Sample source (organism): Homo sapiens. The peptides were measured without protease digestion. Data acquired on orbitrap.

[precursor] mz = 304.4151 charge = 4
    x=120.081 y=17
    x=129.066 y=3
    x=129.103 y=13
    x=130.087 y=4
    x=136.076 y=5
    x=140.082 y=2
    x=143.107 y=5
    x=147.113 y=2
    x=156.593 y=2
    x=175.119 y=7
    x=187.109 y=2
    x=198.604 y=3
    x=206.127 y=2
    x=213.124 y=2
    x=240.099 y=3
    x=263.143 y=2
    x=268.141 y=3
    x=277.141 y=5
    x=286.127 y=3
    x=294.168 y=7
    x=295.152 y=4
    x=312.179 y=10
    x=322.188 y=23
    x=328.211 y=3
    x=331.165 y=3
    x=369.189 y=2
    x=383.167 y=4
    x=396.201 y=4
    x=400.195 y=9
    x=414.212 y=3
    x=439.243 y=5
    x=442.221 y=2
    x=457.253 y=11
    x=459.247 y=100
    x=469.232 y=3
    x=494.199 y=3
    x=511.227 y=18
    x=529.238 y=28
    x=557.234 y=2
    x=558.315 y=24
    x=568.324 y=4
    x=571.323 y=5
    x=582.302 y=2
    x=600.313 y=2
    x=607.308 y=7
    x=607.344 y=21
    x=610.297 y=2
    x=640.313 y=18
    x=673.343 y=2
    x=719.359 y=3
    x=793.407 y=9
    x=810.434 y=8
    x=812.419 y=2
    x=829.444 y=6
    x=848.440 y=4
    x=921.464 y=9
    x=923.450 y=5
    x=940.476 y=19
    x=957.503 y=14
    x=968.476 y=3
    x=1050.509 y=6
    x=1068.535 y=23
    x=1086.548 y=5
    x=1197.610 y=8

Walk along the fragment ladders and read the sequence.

Precursor record: m/z 304.4151 | charge 4+ | neutral mass 1213.631 Da.

In the y series, reading runs from the C-terminus and begins at water plus a proton (19.018):
y2 322.188: +303.170 = a gap that fits F + R (order open)
y3 459.247: +137.059 = H
y4 558.315: +99.068 = V
y5 673.343: +115.028 = D
y6 829.444: +156.101 = R
y7 957.503: +128.059 = Q
y8 1086.548: +129.045 = E
Delta mass, final y ion to intact peptide (MH+): 128.09 = K

So far the sequence reads KEQRDVH<303.170>, with masses in place of the unread parts.

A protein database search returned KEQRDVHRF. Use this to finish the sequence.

303.170 = RF (calculated 303.170)
Its calculated mass is 1213.632 Da, and the precursor gives 1213.631.

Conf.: firm
Fragment ions: 120.08 imm. F | 263.14 b4-NH3^2 | 294.17 int(HR) | 322.19 y2 | 396.20 int(EQR-H2O) | 400.20 int(QRD) | 414.21 int(EQR) | 442.22 y3-NH3 | 459.25 y3 | 529.24 int(EQRD) | 558.32 y4 | 640.31 b5-NH3 | 673.34 y5 | 812.42 y6-NH3 | 829.44 y6 | 940.48 y7-NH3 | 957.50 y7 | 1068.54 y8-H2O | 1086.55 y8